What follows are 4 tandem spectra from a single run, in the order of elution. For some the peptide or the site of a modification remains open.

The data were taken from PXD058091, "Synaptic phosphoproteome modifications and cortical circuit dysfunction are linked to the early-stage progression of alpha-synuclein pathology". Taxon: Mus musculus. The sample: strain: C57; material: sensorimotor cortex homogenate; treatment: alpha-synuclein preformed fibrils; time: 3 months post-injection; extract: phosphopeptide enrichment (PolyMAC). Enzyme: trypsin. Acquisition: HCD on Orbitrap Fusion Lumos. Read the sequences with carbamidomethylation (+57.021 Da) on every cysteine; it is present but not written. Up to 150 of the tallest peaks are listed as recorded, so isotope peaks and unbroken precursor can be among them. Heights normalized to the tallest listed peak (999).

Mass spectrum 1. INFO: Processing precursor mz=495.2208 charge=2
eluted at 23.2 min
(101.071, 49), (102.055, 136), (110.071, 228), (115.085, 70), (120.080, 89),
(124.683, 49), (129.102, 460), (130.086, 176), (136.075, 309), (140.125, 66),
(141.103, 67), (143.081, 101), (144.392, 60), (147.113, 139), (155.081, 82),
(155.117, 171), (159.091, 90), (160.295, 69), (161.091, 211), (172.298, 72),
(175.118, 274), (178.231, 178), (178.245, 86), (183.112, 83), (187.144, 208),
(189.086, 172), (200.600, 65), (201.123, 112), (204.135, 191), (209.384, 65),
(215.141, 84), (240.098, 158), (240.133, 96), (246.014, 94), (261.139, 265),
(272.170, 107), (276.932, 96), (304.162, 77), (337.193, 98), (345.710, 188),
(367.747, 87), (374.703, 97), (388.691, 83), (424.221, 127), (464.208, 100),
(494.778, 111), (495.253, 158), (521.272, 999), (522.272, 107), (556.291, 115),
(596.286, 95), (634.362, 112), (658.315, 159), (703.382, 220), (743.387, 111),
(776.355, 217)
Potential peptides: {"TSS[Phospho]LPGYGK": "98%"}
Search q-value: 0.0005
Protein's organism: Mus musculus
Fragment annotation:
m/z 129.102: y1-18
m/z 130.086: y1-17
m/z 136.075: imm Y
m/z 147.113: y1
m/z 161.091: a2
m/z 189.086: b2
m/z 204.135: y2
m/z 261.139: y5^2
m/z 424.221: y4
m/z 521.272: y5
m/z 522.272: y5 13C
m/z 634.362: y6
m/z 703.382: y7-98

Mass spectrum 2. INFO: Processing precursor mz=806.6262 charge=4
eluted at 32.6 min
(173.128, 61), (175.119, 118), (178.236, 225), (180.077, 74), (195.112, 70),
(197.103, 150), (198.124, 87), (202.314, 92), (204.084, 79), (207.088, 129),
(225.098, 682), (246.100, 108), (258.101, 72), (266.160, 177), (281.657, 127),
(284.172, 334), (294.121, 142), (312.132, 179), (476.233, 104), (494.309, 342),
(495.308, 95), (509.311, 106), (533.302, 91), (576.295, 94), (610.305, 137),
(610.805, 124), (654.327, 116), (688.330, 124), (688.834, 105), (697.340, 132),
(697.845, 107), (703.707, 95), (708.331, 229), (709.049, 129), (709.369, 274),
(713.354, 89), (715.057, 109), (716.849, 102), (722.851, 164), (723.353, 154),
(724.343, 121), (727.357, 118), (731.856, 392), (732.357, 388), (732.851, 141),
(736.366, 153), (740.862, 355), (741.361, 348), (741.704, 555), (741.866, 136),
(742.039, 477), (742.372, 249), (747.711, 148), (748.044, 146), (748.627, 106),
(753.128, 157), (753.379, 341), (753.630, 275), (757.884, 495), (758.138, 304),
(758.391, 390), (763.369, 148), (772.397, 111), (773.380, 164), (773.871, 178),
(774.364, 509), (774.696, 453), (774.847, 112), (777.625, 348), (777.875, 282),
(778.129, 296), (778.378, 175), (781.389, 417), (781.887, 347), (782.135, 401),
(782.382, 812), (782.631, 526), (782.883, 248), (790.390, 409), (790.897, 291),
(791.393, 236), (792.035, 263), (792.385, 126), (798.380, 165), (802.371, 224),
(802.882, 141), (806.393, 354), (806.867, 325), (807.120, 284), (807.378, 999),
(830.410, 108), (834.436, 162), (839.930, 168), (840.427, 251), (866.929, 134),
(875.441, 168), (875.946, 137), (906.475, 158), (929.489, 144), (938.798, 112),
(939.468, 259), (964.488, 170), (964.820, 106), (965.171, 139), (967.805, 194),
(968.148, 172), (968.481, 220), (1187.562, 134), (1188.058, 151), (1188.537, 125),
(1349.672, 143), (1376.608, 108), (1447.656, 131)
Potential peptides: {"HSSPVGRPSVGSASSSVVASTSGS[Phospho]KEGS[Phospho]PLHK": "35%", "HSSPVGRPSVGSASSSVVASTS[Phospho]GSKEGS[Phospho]PLHK": "35%", "HSSPVGRPSVGSASSSVVASTS[Phospho]GS[Phospho]KEGSPLHK": "5%"}
The doubt is over which residue is modified.
Fragment annotation for the leading candidate:
m/z 197.103: a2
m/z 207.088: b2-18
m/z 225.098: b2
m/z 266.160: y2-18
m/z 284.172: y2
m/z 294.121: b3-18
m/z 312.132: b3
m/z 494.309: y4
m/z 495.308: y4 13C
m/z 610.305: b13^2
m/z 610.805: b13^2 13C
m/z 688.330: b15-18^2
m/z 688.834: b15-18^2 13C
m/z 697.340: b15^2
m/z 697.845: b15^2 13C
m/z 724.343: y14-98^2
m/z 731.856: b16-18^2
m/z 732.357: b16-18^2 13C
m/z 740.862: b16^2
m/z 741.361: b16^2 13C
m/z 741.866: b16^2 13C2
m/z 773.871: y15-98^2
m/z 781.389: b17-18^2
m/z 781.887: b17-18^2 13C
m/z 782.135: precursor-98^4
m/z 782.382: precursor-98^4 13C
m/z 782.631: precursor-98^4 13C2
m/z 782.883: precursor-98^4 13C3
m/z 790.390: b17^2
m/z 790.897: b17^2 13C
m/z 791.393: b17^2 13C2
m/z 802.371: precursor-17^4
m/z 839.930: b18^2
m/z 840.427: b18^2 13C
m/z 866.929: b19-17^2
m/z 875.441: b19^2
m/z 875.946: b19^2 13C
m/z 1188.537: y11-98
m/z 1376.608: y13-98
m/z 1447.656: y14-98

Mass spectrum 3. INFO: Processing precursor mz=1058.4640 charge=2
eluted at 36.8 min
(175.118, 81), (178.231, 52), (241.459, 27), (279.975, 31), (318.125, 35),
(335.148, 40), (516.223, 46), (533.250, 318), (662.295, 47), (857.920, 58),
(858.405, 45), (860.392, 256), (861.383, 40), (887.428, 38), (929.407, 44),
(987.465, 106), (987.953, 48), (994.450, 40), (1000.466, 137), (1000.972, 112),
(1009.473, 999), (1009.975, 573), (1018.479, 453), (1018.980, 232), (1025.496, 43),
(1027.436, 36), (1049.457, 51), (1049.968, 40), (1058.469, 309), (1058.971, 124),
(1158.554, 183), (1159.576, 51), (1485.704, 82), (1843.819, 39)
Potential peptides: {"SSETFGPAGVRS[Phospho]PTEPTCR": "90%"}
Protein's organism: Mus musculus
Fragment annotation:
m/z 175.118: y1
m/z 318.125: y2-17
m/z 335.148: y2
m/z 516.223: y4-17
m/z 533.250: y4
m/z 662.295: y5
m/z 857.920: y16-98^2
m/z 860.392: y7
m/z 929.407: y8-98
m/z 1009.473: precursor-98^2
m/z 1009.975: precursor-98^2 13C
m/z 1049.457: precursor-18^2
m/z 1158.554: b12-98
m/z 1485.704: b15-98
m/z 1843.819: b18-98

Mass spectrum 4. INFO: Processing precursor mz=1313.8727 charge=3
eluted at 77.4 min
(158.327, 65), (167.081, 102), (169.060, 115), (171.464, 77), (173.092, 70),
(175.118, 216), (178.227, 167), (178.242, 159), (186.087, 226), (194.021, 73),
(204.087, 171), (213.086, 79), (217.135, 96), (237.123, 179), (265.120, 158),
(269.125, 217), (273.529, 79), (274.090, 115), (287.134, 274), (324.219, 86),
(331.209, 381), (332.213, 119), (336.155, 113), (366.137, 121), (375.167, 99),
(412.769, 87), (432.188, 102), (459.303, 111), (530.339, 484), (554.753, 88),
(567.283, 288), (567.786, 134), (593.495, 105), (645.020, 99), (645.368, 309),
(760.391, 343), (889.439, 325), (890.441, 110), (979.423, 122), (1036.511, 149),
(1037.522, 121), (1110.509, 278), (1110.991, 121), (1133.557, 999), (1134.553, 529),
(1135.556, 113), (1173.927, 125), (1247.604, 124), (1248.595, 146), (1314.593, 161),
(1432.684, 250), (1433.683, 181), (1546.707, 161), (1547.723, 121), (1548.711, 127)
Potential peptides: {"GQTYATEWS[Phospho]DDESGNPFGGNEANGGANPFEDDAKGVR": "35%", "GQTYATEWSDDES[Phospho]GNPFGGNEANGGANPFEDDAKGVR": "35%", "GQTYAT[Phospho]EWSDDESGNPFGGNEANGGANPFEDDAKGVR": "20%"}
The doubt is over which residue is modified.
Protein's organism: Mus musculus
Fragment annotation for the leading candidate:
m/z 169.060: b2-17
m/z 173.092: internal AT
m/z 175.118: y1
m/z 186.087: b2
m/z 237.123: internal TY-28
m/z 265.120: internal TY
m/z 269.125: b3-18
m/z 287.134: b3
m/z 331.209: y3
m/z 332.213: y3 13C
m/z 336.155: internal TYA
m/z 432.188: b4-18
m/z 459.303: y4
m/z 530.339: y5
m/z 567.283: y10^2
m/z 567.786: y10^2 13C
m/z 645.368: y6
m/z 760.391: y7
m/z 889.439: y8
m/z 890.441: y8 13C
m/z 979.423: y20-17^2
m/z 1036.511: y9
m/z 1037.522: y9 13C
m/z 1133.557: y10
m/z 1134.553: y10 13C
m/z 1135.556: y10 13C2
m/z 1247.604: y11
m/z 1432.684: y14
m/z 1433.683: y14 13C
m/z 1546.707: y15
m/z 1547.723: y15 13C